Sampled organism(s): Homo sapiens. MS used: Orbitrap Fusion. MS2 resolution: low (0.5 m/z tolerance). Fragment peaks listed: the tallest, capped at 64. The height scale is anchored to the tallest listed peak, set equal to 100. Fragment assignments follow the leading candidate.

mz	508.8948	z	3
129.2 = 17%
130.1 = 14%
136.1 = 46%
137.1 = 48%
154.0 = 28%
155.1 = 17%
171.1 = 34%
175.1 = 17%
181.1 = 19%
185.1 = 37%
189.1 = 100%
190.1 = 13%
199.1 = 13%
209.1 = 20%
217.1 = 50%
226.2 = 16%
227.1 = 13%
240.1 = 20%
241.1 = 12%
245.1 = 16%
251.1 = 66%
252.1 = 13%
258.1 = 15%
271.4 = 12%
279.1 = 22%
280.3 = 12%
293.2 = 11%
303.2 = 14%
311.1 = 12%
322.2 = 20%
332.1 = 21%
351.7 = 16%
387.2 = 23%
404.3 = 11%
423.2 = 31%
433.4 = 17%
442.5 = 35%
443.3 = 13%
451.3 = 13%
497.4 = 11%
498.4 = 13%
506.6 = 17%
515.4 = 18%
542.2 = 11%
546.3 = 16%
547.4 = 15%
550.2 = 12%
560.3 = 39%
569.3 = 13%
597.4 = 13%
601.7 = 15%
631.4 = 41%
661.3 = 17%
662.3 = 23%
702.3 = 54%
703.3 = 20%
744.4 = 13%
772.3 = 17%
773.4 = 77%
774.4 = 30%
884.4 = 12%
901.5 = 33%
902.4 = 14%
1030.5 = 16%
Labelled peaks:
185.1: y(1) +R[Label:13C(6)15N(4)]
322.2: y(2) +H
423.2: y(3) +T
560.3: y(4) +H
631.4: y(5) +A
702.3: y(6) +A
351.7: y(6)^2
773.4: y(7) +A
387.2: y(7)^2
901.5: y(8) +Q
451.3: y(8)^2
1030.5: y(9) +E
597.4: y(10)^2 +Y
217.1: b(2) +SE
332.1: b(3) +D
542.2: y(4)-H2O
884.4: y(8)-NH3
189.1: a(2)
136.1: Y immonium
703.3: y(6) 13C
774.4: y(7) 13C
902.4: y(8) 13C
Sequence: SEDYEQAAAHTHR[Label:13C(6)15N(4)] 0.99
Theoretical neutral mass: 1523.6629 Da | Precursor mass error: -0.2 ppm | Cleavages seen: 11 of 12 | Precursor neutral mass: 1523.663 Da